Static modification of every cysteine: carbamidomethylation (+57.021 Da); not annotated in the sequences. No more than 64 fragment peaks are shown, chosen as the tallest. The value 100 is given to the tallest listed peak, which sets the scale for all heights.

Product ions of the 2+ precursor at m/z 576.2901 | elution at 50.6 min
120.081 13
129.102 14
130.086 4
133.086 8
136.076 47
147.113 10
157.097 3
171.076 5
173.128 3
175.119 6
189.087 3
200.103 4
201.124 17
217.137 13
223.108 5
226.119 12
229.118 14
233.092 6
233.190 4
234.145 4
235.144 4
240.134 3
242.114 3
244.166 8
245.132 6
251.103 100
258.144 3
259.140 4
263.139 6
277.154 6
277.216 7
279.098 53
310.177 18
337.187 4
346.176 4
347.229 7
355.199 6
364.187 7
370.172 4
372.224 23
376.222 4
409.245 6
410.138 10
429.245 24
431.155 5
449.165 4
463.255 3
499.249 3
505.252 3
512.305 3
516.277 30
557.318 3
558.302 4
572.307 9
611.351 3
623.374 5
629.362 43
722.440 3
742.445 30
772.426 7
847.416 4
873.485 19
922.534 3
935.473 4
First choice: DYMILSGPQK (confidence 0.99)
Precursor mass error: -3.1 ppm
Bonds covered: 7 of 9
From protein: Cannabinoid receptor 2 (CNR2, P34972)
Location: 24-33
Residues whose order the peaks leave open: D1-Y2, P8-Q9
Labelled peaks: a2+ 251.103, b2+ 279.098, immonium Y 136.076, y6+ 629.362, y5+ 516.277, y7+ 742.445, y4+ 429.245, y3+ 372.224, y8+ 873.485, internal LS 201.124, y1-H2O+ 129.102, internal MI-CO 217.137, internal PQ 226.119, y1+ 147.113, b3+ 410.138, internal MI 245.132, y3-NH3+ 355.199, y1-NH3+ 130.086, internal SGPQ 370.172, y2-NH3+ 258.144, y5-NH3+ 499.249, y6-H2O+ 611.351, internal SGP 242.114, internal LS-CO 173.128

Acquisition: Sampled organism(s): Homo sapiens. The sample: clinical group: histologically normal; time: adult; material: B cells; extract: basic reversed-phase peptide fractionation; method: basic reversed-phase fractionation, LTQ Orbitrap Elite; fraction: 10. The proteins underwent trypsin digestion. Fragmentation by HCD.